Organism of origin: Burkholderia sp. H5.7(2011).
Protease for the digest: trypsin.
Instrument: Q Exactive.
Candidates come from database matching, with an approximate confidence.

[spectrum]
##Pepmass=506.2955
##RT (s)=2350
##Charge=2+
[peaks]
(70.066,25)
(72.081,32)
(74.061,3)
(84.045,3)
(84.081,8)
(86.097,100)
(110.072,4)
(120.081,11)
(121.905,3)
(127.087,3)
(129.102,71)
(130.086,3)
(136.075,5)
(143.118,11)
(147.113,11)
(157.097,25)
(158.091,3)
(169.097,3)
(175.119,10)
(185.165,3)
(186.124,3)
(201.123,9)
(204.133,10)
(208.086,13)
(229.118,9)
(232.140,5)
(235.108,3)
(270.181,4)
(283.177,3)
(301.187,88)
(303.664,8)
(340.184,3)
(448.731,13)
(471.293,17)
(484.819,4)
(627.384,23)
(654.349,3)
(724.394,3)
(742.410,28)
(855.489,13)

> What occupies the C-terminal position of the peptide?
Lysine, i.e. K.

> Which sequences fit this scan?
- GVLDGVGLPGK	0.99

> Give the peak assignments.
- 86.097: immonium L/I
- 301.187: y3
- 129.102: a2
- 72.081: immonium V
- 742.410: y8
- 157.097: b2
- 70.066: immonium P
- 627.384: y7
- 471.293: y5
- 855.489: y9
- 147.113: y1
- 204.133: y2
- 201.123: internal-LD-CO
- 229.118: internal-LD
- 84.081: immonium K-NH3
- 270.181: b3
- 186.124: y2-H2O
- 130.086: y1-NH3
- 724.394: y8-H2O
- 283.177: y3-H2O

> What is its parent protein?
DNA gyrase subunit B (gyrB, A0AAE8NJD7, Burkholderia cepacia), residues 420 to 430; number of other genes with the same peptide: 2.

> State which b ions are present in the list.
b2 and b3.